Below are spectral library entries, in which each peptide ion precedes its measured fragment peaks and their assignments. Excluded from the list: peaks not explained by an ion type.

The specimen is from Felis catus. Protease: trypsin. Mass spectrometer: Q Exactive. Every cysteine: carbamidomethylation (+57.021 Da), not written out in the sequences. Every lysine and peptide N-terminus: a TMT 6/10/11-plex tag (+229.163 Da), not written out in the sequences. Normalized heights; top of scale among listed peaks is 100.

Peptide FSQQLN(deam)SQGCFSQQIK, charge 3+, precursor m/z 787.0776
'376.276': 100 (y(1));
'720.389': 60 (b(4));
'489.360': 59 (y(2));
'120.081': 54 (imm F);
'230.170': 51 (cleaved tag);
'833.475': 46 (b(5));
'617.419': 37 (y(3));
'832.509': 29 (y(5));
'592.330': 28 (b(3));
'948.500': 24 (b(6));
'101.072': 20 (imm Q);
'1035.532': 19 (b(7));
'745.478': 16 (y(4));
'464.271': 15 (b(2));
'133.043': 15 (imm C(cam));
'216.098': 13 (internal-SQ);
'600.392': 13 (y(3)-NH3);
'728.453': 13 (y(4)-NH3);
'979.578': 13 (y(6));
'377.238': 12 (b(1));
'218.060': 11 (internal-GC);
'280.112': 11 (internal-CF-CO);
'1163.594': 8 (b(8));
'1196.634': 8 (y(8));
'1220.616': 7 (b(9));
'235.108': 7 (internal-FS);
'186.088': 7 (internal-QG);
'805.480': 6 (a(5));
'815.483': 5 (y(5)-NH3);
'308.107': 5 (internal-CF);
'564.338': 5 (a(3));
'1017.521': 5 (b(7)-H2O);
'1380.645': 5 (b(10))
Match probability: 0.99

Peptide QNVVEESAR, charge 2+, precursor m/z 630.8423
'230.170': 100 (cleaved tag);
'175.120': 55 (y(1));
'472.272': 31 (b(2));
'571.339': 29 (b(3));
'333.187': 24 (y(3));
'799.447': 24 (b(5));
'158.093': 24 (y(1)-NH3);
'462.228': 19 (y(4));
'903.448': 18 (y(8));
'112.088': 11 (imm R-NH3);
'358.228': 11 (b(1));
'670.412': 11 (b(4));
'928.489': 10 (b(6));
'543.344': 8 (a(3));
'316.164': 6 (y(3)-NH3);
'330.236': 6 (a(1))
Match probability: 0.99

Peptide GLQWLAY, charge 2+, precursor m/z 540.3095
'528.335': 100 (b(3));
'159.092': 65 (imm W);
'230.170': 39 (cleaved tag);
'182.082': 35 (y(1));
'136.076': 35 (imm Y);
'714.411': 33 (b(4));
'400.276': 21 (b(2));
'686.418': 17 (a(4));
'500.338': 15 (a(3));
'253.117': 11 (y(2));
'827.494': 5 (b(5));
'372.283': 5 (a(2));
'287.193': 3 (b(1))
Match probability: 0.98

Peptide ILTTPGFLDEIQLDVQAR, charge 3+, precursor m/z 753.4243
'120.081': 100 (imm F);
'658.434': 52 (b(4));
'230.171': 48 (cleaved tag);
'829.453': 35 (y(7));
'812.519': 30 (b(6));
'175.119': 29 (y(1));
'473.276': 27 (y(4));
'701.392': 27 (y(6));
'588.314': 21 (y(5));
'959.582': 21 (b(7));
'640.428': 20 (b(4)-H2O);
'343.254': 19 (b(1));
'197.129': 19 (internal-LT-H2O);
'557.385': 18 (b(3));
'456.341': 18 (b(2));
'1186.606': 15 (y(10));
'530.261': 15 (internal-PGFLD);
'942.547': 15 (y(8));
'245.076': 14 (internal-DE);
'155.082': 13 (internal-PG);
'302.149': 12 (internal-PGF);
'101.071': 11 (imm Q);
'374.214': 9 (y(3));
'246.156': 9 (y(2));
'229.119': 9 (internal-LD);
'1071.568': 8 (y(9));
'242.150': 5 (internal-IQ);
'1316.717': 5 (b(10));
'315.260': 5 (a(1));
'102.056': 4 (imm E);
'215.140': 4 (internal-LT);
'358.160': 4 (internal-LDE);
'1299.692': 4 (y(11));
'811.443': 4 (y(7)-H2O)
Match probability: 0.99